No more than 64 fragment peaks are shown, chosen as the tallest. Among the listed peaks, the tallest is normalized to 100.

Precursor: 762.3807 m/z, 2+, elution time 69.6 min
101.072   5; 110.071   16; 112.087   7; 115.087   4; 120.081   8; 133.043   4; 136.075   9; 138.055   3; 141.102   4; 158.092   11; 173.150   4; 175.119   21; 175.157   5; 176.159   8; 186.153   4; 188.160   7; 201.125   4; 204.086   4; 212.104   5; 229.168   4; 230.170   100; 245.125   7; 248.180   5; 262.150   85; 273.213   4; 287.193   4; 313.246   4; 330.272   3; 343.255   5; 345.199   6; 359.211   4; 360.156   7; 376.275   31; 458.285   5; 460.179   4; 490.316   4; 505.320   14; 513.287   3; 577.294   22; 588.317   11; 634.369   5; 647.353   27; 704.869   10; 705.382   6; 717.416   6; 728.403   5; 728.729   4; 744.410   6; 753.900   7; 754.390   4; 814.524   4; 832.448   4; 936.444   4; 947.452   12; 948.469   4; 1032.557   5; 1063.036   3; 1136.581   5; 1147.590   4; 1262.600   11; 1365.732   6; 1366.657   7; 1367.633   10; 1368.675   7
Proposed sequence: DDK(tmt)PFDLSDSR [99%]
Formula: C62[13C]4H103N16[15N]O24; Calculated mass: 1522.7466 Da; Error: +0.1 ppm; Bonds covered: 8 of 10; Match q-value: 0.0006
Peak identities:
  112.087 imm(R-NH3)
  120.081 imm(F)
  158.092 y(1)-NH3
  175.119 y(1)
  230.170 cleaved tag
  245.125 y(2)-NH3
  262.150 y(2)
  360.156 y(3)-NH3
  577.294 y(5)
  588.317 b(3)
  647.353 y(9) 2+
  704.869 y(10) 2+
  717.416 int. DK(tmt)PF
  832.448 b(5)
  936.444 y(8)
  947.452 b(6)
  1147.590 b(8)
  1262.600 b(9)

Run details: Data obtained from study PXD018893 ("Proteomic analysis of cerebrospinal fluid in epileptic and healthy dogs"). The analysed material came from Canis lupus familiaris. Sample details: material: cerebrospinal fluid. Protease used: trypsin. The peptides were measured on Q Exactive Plus.